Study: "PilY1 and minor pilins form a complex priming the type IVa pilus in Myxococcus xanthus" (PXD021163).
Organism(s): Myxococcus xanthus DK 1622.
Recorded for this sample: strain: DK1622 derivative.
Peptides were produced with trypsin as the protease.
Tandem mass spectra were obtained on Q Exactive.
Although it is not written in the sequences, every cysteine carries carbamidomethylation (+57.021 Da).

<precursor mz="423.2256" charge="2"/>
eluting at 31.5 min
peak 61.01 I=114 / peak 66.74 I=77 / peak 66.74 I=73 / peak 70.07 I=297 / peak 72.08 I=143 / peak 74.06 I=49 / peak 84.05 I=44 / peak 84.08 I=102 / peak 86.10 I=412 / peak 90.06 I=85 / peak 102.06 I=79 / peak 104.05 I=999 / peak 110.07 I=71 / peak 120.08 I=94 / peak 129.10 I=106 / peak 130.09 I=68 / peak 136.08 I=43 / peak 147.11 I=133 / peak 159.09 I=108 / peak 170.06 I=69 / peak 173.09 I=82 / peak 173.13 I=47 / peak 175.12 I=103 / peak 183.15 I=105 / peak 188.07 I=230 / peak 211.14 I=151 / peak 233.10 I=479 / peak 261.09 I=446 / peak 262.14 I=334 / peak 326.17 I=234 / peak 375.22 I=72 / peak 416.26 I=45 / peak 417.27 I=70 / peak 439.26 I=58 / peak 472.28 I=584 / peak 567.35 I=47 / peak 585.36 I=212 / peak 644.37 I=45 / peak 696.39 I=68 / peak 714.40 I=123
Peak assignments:
70.07 immonium P
84.05 immonium E-H2O
84.08 immonium K-NH3
86.10 immonium L/I
102.06 immonium E
104.05 immonium M
129.10 y1-H2O
130.09 y1-NH3
147.11 y1
183.15 internal LP-CO
211.14 internal LP
233.10 a2
261.09 b2
262.14 y2
326.17 internal PLD
375.22 y3
439.26 internal LPLD
472.28 y4
567.35 y5-H2O
585.36 y5
696.39 y6-H2O
714.40 y6
Suggested sequence: MELPLDK [0.99]
Theoretical neutral mass: 844.4364 Da
Mass error: +0.2 ppm
Intensity explained: 77%
Precursor neutral mass: 844.437 Da
Residues the ladder does not order: none